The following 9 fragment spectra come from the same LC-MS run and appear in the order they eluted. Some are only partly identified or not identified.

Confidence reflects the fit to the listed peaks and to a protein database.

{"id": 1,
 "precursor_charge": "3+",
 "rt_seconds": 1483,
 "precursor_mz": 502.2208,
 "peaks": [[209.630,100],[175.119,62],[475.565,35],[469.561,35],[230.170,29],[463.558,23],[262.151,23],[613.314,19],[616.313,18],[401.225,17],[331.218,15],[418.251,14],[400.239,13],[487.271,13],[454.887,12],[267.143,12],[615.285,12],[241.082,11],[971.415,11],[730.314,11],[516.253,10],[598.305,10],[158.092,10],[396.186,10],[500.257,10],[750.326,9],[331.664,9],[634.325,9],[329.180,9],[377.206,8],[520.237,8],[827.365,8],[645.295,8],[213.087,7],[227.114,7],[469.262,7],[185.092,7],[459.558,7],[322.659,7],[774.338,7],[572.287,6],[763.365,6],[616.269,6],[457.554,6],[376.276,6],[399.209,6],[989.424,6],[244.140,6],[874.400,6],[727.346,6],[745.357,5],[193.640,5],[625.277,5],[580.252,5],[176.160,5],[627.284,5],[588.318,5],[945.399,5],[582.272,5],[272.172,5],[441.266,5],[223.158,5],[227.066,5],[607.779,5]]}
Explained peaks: 158.092 -> y1-NH3, 175.119 -> y1, 209.630 -> y3^2, 230.170 -> cleaved tag, 244.140 -> internal SR, 267.143 -> y4^2, 322.659 -> y5-H2O^2, 331.218 -> y2, 331.664 -> y5^2, 396.186 -> y6^2, 400.239 -> b2-H3PO4, 401.225 -> y3-NH3, 418.251 -> y3, 469.561 -> p-H3PO4^3, 487.271 -> b3-H3PO4, 516.253 -> y4-NH3, 616.313 -> b4-H3PO4, 645.295 -> y5-NH3, 745.357 -> b5-H3PO4, 774.338 -> y6-NH3, 874.400 -> b6-H3PO4, 989.424 -> b7-H3PO4
Interpretation: (tmt)-T(ph)SSEEEDSRR (confidence 55%); alternatively (tmt)-TS(ph)SEEEDSRR (confidence 40%)
Source protein: Inositol hexakisphosphate and diphosphoinositol-pentakisphosphate kinase 2 (PPIP5K2, O43314)
Protein positions: 491-500
Protein's organism: Homo sapiens

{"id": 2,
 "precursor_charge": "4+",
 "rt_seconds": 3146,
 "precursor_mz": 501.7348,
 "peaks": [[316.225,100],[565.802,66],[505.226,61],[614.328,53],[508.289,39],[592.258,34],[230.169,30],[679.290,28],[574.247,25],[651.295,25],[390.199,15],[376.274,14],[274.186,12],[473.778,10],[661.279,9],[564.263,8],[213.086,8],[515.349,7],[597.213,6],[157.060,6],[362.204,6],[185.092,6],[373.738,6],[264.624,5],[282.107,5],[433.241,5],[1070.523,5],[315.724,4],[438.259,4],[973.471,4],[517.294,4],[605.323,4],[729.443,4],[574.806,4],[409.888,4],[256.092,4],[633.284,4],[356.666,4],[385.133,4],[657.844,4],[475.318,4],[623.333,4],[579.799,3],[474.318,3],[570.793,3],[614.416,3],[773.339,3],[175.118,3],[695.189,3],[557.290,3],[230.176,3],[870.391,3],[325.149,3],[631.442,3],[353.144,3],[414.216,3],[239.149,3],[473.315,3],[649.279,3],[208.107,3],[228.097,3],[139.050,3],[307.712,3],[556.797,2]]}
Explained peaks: 185.092 -> internal SP, 213.086 -> internal PD, 230.169 -> cleaved tag, 307.712 -> y3-NH3^2, 316.225 -> y3^2, 362.204 -> a1, 373.738 -> y4^2, 376.274 -> y1, 390.199 -> b1, 438.259 -> y5^2, 473.778 -> y6^2, 505.226 -> b2, 508.289 -> y7-H3PO4^2, 515.349 -> y2-NH3, 564.263 -> a3, 565.802 -> y8-H3PO4^2, 574.247 -> b3-H2O, 592.258 -> b3, 614.328 -> y9-H3PO4^2, 614.416 -> y3-NH3, 631.442 -> y3, 651.295 -> a4, 657.844 -> y10-H3PO4^2, 661.279 -> b4-H2O, 679.290 -> b4, 695.189 -> internal PDS(ph)AED, 729.443 -> y4-NH3
Interpretation: (tmt)-C(cam)DSSPDS(ph)AEDVRK(tmt) (confidence 85%); alternatively (tmt)-C(cam)DSS(ph)PDSAEDVRK(tmt) (confidence 15%)

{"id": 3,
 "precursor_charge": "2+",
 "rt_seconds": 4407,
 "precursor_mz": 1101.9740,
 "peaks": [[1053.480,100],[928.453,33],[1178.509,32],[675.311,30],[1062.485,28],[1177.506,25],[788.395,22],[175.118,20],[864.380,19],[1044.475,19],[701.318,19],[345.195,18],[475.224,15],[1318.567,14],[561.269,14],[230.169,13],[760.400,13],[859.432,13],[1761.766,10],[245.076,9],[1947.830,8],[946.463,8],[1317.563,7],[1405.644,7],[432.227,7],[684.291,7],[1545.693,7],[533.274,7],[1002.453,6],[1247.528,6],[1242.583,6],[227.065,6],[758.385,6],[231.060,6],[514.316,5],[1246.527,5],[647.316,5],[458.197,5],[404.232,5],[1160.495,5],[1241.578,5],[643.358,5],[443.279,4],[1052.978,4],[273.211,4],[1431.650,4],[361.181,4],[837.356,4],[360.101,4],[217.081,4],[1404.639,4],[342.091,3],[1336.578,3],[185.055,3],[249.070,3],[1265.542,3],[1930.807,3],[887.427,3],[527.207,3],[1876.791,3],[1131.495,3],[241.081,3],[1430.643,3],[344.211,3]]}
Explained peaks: 175.118 -> y1, 217.081 -> internal SE, 230.169 -> cleaved tag, 345.195 -> b1, 361.181 -> y3, 404.232 -> a2, 432.227 -> b2, 458.197 -> y4-NH3, 475.224 -> y4, 527.207 -> internal PENGE, 533.274 -> a3, 561.269 -> b3, 647.316 -> a4, 675.311 -> b4, 684.291 -> y6-NH3, 701.318 -> y6, 760.400 -> a5, 788.395 -> b5, 859.432 -> b6, 864.380 -> y7, 928.453 -> b7-H3PO4, 1052.978 -> p-H3PO4^2, 1177.506 -> y10, 1178.509 -> y10 isotope, 1241.578 -> b10-H3PO4, 1242.583 -> b10-H3PO4 isotope, 1246.527 -> y11-H3PO4, 1247.528 -> y11-H3PO4 isotope, 1317.563 -> y12-H3PO4, 1404.639 -> b11-H3PO4, 1430.643 -> y13-H3PO4, 1431.650 -> y13-H3PO4 isotope
Interpretation: (tmt)-DSENLAS(ph)PSEYPENGER (confidence 90%); alternatively (tmt)-DSENLASPS(ph)EYPENGER (confidence 5%)
Source protein: Nuclear pore complex protein Nup98-Nup96 (NUP98, P52948)
Protein positions: 617-633
Protein's organism: Homo sapiens

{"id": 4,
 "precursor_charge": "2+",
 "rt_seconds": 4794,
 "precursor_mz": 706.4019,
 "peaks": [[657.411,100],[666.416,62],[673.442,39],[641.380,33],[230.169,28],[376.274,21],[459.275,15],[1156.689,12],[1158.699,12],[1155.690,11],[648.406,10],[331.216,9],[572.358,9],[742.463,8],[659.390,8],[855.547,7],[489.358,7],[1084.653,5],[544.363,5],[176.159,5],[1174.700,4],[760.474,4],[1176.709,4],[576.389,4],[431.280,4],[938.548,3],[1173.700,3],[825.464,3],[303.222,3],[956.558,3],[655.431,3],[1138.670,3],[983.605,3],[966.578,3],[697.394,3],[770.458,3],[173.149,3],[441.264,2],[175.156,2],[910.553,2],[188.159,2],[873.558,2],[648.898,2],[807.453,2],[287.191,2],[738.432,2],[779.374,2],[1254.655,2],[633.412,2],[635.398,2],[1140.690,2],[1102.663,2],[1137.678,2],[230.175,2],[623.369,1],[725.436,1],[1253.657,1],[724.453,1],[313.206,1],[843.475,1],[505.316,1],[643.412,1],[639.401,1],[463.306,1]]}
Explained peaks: 230.169 -> cleaved tag, 303.222 -> a1, 331.216 -> b1, 376.274 -> y1, 431.280 -> a2, 441.264 -> b2-H2O, 459.275 -> b2, 489.358 -> y2, 544.363 -> a3, 572.358 -> b3, 576.389 -> y3, 641.380 -> b4-H3PO4, 655.431 -> y4-H2O, 657.411 -> p-H3PO4^2, 673.442 -> y4, 697.394 -> p-H2O^2, 738.432 -> b5-H3PO4, 742.463 -> y5-H3PO4, 825.464 -> b6-H3PO4, 855.547 -> y6-H3PO4, 938.548 -> b7-H3PO4, 983.605 -> y7-H3PO4
Interpretation: (tmt)-TQLS(ph)PSIK(tmt) (confidence 99%)
Source protein: Biorientation of chromosomes in cell division protein 1-like 1 (BOD1L1, Q8NFC6)
Protein positions: 3016-3023
Protein's organism: Homo sapiens

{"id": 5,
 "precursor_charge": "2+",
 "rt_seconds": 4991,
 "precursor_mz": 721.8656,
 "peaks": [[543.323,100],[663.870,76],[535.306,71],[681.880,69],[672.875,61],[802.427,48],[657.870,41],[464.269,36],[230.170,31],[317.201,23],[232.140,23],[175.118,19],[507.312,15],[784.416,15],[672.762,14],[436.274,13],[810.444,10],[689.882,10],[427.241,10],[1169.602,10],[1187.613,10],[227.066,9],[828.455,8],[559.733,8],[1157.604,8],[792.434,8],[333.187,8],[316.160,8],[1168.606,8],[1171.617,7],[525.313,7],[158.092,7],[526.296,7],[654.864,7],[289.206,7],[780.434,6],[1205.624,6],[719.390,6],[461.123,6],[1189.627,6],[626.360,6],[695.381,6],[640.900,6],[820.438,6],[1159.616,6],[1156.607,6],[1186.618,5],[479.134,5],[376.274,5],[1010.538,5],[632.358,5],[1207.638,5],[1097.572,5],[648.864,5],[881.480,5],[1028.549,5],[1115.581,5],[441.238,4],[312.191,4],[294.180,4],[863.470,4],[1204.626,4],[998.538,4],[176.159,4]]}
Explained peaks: 158.092 -> y1-NH3, 175.118 -> y1, 230.170 -> cleaved tag, 232.140 -> y2, 289.206 -> a1, 294.180 -> internal PLT-H2O, 312.191 -> internal PLT, 316.160 -> y3-NH3, 317.201 -> b1, 333.187 -> y3, 436.274 -> a2, 464.269 -> b2, 507.312 -> a3, 525.313 -> y5-H2O, 526.296 -> y5-NH3, 535.306 -> b3, 543.323 -> y5, 626.360 -> y6-H3PO4, 632.358 -> b4, 672.875 -> p-H3PO4^2, 719.390 -> b5, 802.427 -> b6-H3PO4, 810.444 -> y8-H3PO4, 881.480 -> y9-H3PO4, 1028.549 -> y10-H3PO4
Interpretation: (tmt)-SFAPST(ph)PLTGR (confidence 98%)
Source protein: Retinoblastoma-like protein 1 (RBL1, P28749)
Protein positions: 364-374
Protein's organism: Homo sapiens

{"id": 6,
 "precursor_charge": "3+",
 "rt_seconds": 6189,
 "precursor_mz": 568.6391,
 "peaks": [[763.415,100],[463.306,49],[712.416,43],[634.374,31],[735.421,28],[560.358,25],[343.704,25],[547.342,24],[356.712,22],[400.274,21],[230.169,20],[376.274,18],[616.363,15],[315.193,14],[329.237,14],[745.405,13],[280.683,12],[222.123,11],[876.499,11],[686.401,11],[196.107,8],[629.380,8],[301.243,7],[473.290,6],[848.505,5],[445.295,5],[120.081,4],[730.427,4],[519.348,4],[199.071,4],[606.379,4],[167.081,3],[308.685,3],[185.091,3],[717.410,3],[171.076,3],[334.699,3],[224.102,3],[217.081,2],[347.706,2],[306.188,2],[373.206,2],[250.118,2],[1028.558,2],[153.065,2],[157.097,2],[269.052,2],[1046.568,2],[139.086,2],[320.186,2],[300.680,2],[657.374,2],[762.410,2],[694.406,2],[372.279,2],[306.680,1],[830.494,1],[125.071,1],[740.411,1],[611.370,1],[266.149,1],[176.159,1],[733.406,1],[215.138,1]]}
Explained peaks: 120.081 -> immonium F, 157.097 -> internal PS-CO, 167.081 -> internal PS-H2O, 185.091 -> internal PS, 199.071 -> internal SE-H2O, 215.138 -> internal IT, 217.081 -> internal SE, 230.169 -> cleaved tag, 269.052 -> internal TS(ph), 280.683 -> y3^2, 301.243 -> a1, 315.193 -> y4-H3PO4^2, 329.237 -> b1, 372.279 -> a2, 376.274 -> y1, 400.274 -> b2, 445.295 -> y2-H2O, 463.306 -> y2, 519.348 -> a3, 547.342 -> b3, 560.358 -> y3, 606.379 -> a4, 616.363 -> b4-H2O, 629.380 -> y4-H3PO4, 634.374 -> b4, 730.427 -> y5-H3PO4, 735.421 -> a5, 745.405 -> b5-H2O, 763.415 -> b5, 848.505 -> a6, 876.499 -> b6, 1046.568 -> b8-H3PO4
Interpretation: (tmt)-VAFSEITS(ph)PSK(tmt) (confidence 98%)
Source protein: Origin recognition complex subunit 1 (ORC1, Q13415)
Protein positions: 266-276
Protein's organism: Homo sapiens

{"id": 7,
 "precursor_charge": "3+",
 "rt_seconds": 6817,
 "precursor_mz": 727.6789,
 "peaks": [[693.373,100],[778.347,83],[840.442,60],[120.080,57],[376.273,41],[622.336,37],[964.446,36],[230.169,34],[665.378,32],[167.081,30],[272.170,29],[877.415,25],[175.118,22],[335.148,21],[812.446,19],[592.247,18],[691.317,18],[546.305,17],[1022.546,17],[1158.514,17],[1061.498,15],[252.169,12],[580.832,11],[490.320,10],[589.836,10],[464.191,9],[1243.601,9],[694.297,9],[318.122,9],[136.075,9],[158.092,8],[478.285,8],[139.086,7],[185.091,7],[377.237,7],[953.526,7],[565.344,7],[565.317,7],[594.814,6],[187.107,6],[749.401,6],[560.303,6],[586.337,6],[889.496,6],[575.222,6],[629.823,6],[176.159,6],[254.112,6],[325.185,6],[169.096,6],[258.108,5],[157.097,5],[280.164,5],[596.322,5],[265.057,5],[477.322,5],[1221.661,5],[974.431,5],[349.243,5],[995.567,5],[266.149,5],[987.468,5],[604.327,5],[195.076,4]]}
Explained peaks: 120.080 -> immonium F, 157.097 -> internal PS-CO, 158.092 -> y1-NH3, 167.081 -> internal PS-H2O, 169.096 -> internal SV-H2O, 175.118 -> y1, 185.091 -> internal PS, 187.107 -> internal SV, 230.169 -> cleaved tag, 258.108 -> internal QE, 265.057 -> internal S(ph)P, 318.122 -> y2-NH3, 335.148 -> y2, 349.243 -> a1, 377.237 -> b1, 464.191 -> y3, 478.285 -> b2, 565.317 -> b3, 575.222 -> y4-NH3, 592.247 -> y4, 604.327 -> b4-H2O, 622.336 -> b4, 665.378 -> a5, 691.317 -> y5, 693.373 -> b5, 778.347 -> y6, 812.446 -> a6, 840.442 -> b6, 877.415 -> y7, 953.526 -> b7, 964.446 -> y8, 1022.546 -> b8-H3PO4, 1061.498 -> y9, 1243.601 -> y11-H3PO4
Interpretation: (tmt)-FTSGAFLS(ph)PSVSVQEC(cam)R (confidence 99%)
Source protein: Nuclear pore complex protein Nup98-Nup96 (NUP98, P52948)
Protein positions: 1053-1069
Protein's organism: Homo sapiens

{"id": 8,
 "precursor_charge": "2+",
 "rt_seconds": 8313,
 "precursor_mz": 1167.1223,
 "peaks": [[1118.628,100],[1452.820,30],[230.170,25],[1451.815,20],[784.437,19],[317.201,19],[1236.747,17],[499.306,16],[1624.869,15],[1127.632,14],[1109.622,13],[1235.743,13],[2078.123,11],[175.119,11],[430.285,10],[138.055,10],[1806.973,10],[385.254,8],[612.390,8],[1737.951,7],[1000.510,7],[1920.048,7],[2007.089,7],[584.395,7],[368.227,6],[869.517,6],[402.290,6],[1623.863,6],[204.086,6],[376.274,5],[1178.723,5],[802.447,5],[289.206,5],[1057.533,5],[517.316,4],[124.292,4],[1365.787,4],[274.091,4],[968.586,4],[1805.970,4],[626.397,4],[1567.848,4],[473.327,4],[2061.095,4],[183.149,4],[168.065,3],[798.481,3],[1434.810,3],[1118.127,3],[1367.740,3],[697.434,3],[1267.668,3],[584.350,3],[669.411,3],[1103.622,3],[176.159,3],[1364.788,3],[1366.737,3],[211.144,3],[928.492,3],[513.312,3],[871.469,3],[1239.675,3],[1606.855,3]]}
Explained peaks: 175.119 -> y1, 230.170 -> cleaved tag, 289.206 -> a1, 317.201 -> b1, 368.227 -> y3-NH3, 385.254 -> y3, 402.290 -> a2, 430.285 -> b2, 499.306 -> b3-H3PO4, 513.312 -> y4, 584.350 -> y5, 612.390 -> b4-H3PO4, 669.411 -> b5-H3PO4, 697.434 -> y6, 784.437 -> b6-H3PO4, 798.481 -> y7, 869.517 -> y8, 871.469 -> b7-H3PO4, 968.586 -> y9, 1000.510 -> b8-H3PO4, 1057.533 -> b9-H3PO4, 1118.127 -> p-H3PO4^2, 1178.723 -> y11, 1235.743 -> y12, 1236.747 -> y12 isotope, 1267.668 -> b11-H3PO4, 1364.788 -> y13, 1365.787 -> y13 isotope, 1366.737 -> b12-H3PO4, 1367.740 -> b12-H3PO4 isotope, 1451.815 -> y14, 1452.820 -> y14 isotope, 1623.863 -> y16, 1805.970 -> y18-H3PO4
Interpretation: (tmt)-SIS(ph)LGDSEGPIVATLAQPLR (confidence 99%)
Source protein: WD repeat-containing protein 62 (WDR62, O43379)
Protein positions: 1226-1245
Protein's organism: Homo sapiens

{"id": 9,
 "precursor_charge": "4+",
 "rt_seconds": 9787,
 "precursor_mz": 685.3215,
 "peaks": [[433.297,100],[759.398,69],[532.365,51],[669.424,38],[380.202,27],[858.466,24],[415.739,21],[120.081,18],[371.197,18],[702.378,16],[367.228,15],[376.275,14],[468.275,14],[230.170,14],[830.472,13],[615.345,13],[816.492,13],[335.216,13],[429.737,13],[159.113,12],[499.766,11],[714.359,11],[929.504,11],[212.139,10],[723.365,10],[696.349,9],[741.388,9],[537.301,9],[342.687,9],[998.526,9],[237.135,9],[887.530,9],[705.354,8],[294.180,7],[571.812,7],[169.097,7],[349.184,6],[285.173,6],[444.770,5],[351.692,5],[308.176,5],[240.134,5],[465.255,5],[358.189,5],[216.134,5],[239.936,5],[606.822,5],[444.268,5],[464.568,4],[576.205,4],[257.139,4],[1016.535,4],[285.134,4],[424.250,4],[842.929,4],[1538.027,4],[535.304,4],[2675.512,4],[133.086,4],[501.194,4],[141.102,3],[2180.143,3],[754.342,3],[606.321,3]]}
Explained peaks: 120.081 -> immonium F, 230.170 -> cleaved tag, 237.135 -> internal HV, 257.139 -> internal FH-CO, 285.134 -> internal FH, 308.176 -> b3^2, 335.216 -> y4^2, 342.687 -> b4-H2O^2, 351.692 -> b4^2, 367.228 -> b1, 371.197 -> b5-H2O^2, 376.275 -> y1, 380.202 -> b5^2, 429.737 -> b6^2, 433.297 -> y2, 444.268 -> y6^2, 465.255 -> b7^2, 468.275 -> b2, 499.766 -> b8-H3PO4^2, 532.365 -> y3, 537.301 -> y8^2, 571.812 -> y9-H3PO4^2, 615.345 -> b3, 669.424 -> y4, 702.378 -> b4, 723.365 -> y12-H3PO4^2, 741.388 -> b5-H2O, 759.398 -> b5, 816.492 -> y5, 830.472 -> a6, 858.466 -> b6, 887.530 -> y6, 929.504 -> b7, 998.526 -> b8-H3PO4
Interpretation: (tmt)-HTFSGVAS(ph)VESSS(ph)GEAFHVGK(tmt) (confidence 60%); alternatively (tmt)-HTFSGVASVESS(ph)S(ph)GEAFHVGK(tmt) (confidence 10%); alternatively (tmt)-HTFSGVAS(ph)VES(ph)SSGEAFHVGK(tmt) (confidence 10%); alternatively (tmt)-HTFSGVASVES(ph)SS(ph)GEAFHVGK(tmt) (confidence 10%)
Source protein: Alpha-2-HS-glycoprotein (AHSG, P12763)
Protein positions: 313-333
Protein's organism: Bos taurus

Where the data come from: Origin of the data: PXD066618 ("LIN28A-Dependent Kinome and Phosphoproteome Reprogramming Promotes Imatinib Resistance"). The biological source of the sample is Homo sapiens. The proteins were cleaved with trypsin. Data were collected with HCD fragmentation on Q Exactive Plus.